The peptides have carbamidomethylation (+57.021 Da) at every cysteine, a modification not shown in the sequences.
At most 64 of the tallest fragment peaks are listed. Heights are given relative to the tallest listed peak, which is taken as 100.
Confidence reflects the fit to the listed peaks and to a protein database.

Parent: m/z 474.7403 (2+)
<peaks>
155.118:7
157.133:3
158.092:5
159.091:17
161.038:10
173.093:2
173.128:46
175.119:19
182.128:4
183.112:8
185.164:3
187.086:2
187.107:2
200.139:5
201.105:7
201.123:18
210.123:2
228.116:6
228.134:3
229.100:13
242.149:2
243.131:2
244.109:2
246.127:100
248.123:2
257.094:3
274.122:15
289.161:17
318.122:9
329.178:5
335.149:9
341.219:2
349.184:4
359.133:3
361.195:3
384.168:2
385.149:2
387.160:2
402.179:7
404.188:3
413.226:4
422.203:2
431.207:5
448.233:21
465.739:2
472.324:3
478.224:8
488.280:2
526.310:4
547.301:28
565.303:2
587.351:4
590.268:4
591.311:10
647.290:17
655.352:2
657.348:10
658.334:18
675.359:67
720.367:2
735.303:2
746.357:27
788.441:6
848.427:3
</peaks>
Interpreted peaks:
mz,ion
175.119,y1
335.149,y2
448.233,y3
547.301,y4
675.359,y5
788.441,y6
274.122,b2
402.179,b3
158.092,y1-NH3
318.122,y2-NH3
431.207,y3-NH3
658.334,y5-NH3
384.168,b3-H2O
385.149,b3-NH3
246.127,a2
465.739,parent-H2O 2+
200.139,internal-QV-CO
228.134,internal-QV
242.149,internal-IQ
341.219,internal-IQV
Suggested sequence: CIQVLCR
Probability: 99%
Other contenders: none close
Modifications: only the fixed ones
Calculated mass: 947.4681 Da
Share of listed intensity explained: 52%
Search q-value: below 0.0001
Source protein: ATP-dependent Clp protease, ATP-binding subunit ClpA (clpA, Q5LNN4)
Protein positions: 210-216
Species: Ruegeria pomeroyi
Precursor neutral mass: 947.466 Da
Apparently also in the isolation window: DGWIESSR [z=2] - y3 349.184, b3 359.133, y4 478.224, y5 591.311

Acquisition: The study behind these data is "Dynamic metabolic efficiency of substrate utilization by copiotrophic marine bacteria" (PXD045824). The study's record names Alteromonas macleodii and Ruegeria pomeroyi DSS-3. The proteins underwent trypsin digestion. Mass spectrometer used: Orbitrap Fusion.